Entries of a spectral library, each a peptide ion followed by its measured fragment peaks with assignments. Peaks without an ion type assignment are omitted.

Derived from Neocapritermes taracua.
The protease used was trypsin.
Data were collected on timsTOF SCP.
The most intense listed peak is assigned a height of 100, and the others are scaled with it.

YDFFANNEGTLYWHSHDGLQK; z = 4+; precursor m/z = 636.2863
235.105: 7 (internal-DF-28), 251.102: 14 (a2)
257.157: 4 (y2-18), 263.100: 6 (internal-DF)
279.095: 32 (b2), 333.152: 3 (internal-FAN)
358.130: 3 (internal-NNE), 388.250: 4 (y3)
410.167: 13 (internal-DFF), 414.194: 4 (internal-DGLQ)
426.162: 30 (b3), 429.168: 5 (internal-ANNE)
435.219: 5 (internal-GTLY), 445.272: 22 (y4)
480.221: 5 (internal-FFAN), 481.203: 9 (internal-DFFA)
545.233: 14 (a4), 560.297: 16 (y5)
573.227: 22 (b4), 616.271: 10 (a5)
644.264: 17 (b5), 683.332: 4 (y11-18(2+))
697.355: 10 (y6), 758.307: 11 (b6)
784.385: 18 (y7), 855.319: 9 (b7-17)
872.348: 13 (b7), 903.431: 3 (y8-18)
921.447: 24 (y8), 984.369: 3 (b8-17)
1107.519: 26 (y9), 1270.582: 52 (y10)
1383.665: 41 (y11), 1484.712: 23 (y12)
1523.720: 25 (y13-18), 1541.731: 100 (y13)
1652.761: 14 (y14-18), 1670.774: 23 (y14)
1766.803: 8 (y15-18), 1784.819: 8 (y15)
1828.744: 3 (b15-17), 1880.841: 16 (y16-18)
1898.855: 9 (y16), 1952.860: 13 (y17-17)
1969.903: 11 (y17), 2098.933: 14 (y18-18)
2246.022: 5 (y19-18)
Reliability: very strong, 99%